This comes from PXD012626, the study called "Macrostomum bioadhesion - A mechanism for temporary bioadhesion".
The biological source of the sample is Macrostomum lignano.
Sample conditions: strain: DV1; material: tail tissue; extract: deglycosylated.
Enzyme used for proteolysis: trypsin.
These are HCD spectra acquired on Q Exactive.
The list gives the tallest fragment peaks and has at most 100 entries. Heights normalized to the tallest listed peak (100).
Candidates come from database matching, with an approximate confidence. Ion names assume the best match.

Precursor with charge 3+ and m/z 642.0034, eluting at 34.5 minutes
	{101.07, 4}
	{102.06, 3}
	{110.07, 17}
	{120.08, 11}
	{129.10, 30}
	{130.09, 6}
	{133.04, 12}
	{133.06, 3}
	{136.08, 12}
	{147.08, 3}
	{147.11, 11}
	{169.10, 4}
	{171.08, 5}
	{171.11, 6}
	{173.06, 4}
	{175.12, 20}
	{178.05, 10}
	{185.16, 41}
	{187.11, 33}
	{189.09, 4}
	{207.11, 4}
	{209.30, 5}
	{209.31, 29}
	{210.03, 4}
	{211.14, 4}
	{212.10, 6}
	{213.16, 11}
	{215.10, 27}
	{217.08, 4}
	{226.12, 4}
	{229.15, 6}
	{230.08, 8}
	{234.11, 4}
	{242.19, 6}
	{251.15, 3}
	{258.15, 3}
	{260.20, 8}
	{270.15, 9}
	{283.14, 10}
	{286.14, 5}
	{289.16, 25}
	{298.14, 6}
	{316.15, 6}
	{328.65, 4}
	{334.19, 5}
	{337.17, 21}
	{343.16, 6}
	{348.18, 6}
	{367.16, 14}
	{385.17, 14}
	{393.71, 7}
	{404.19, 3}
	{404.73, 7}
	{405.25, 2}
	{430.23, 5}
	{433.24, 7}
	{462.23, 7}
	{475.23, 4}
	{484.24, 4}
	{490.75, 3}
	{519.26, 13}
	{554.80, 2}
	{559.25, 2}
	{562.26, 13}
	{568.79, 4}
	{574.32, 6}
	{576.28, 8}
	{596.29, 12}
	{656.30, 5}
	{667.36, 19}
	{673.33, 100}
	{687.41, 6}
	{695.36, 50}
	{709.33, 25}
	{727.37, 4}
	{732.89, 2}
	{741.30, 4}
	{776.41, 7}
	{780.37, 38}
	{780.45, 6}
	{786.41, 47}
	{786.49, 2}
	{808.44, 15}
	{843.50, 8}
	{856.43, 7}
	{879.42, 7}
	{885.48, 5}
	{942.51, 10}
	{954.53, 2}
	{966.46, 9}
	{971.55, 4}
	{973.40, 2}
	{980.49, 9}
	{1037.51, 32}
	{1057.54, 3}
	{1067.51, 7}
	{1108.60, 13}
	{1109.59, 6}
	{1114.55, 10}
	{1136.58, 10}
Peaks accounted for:
- 147.11: y1 +K
- 260.20: y2 +I
- 574.32: y5 +GQE
- 687.41: y6 +L
- 843.50: y8 +GV
- 971.55: y9 +Q
- 554.80: y10++ +H
- 732.89: y14++
- 776.41: y15++ +S
- 856.43: y16++ +C[Carbamidomethyl]
- 213.16: b2 +IV
- 129.10: y1-H2O
- 130.09: y1-NH3
- 242.19: y2-H2O
- 954.53: y9-NH3
- 695.36: b14-H2O++
- 185.16: a2
- 101.07: imm. Q
- 102.06: imm. E
- 110.07: imm. H
- 133.04: imm. C(cam)
Putative peptide: IVC[Carbamidomethyl]SGEGLHQGVLGQEIK
Probability: 99%
Chemical formula: C82H138N24O27S
Intensity explained: 22%
Residues whose order the peaks leave open: I1-V2, G5-L8, G11-V12, G14-E16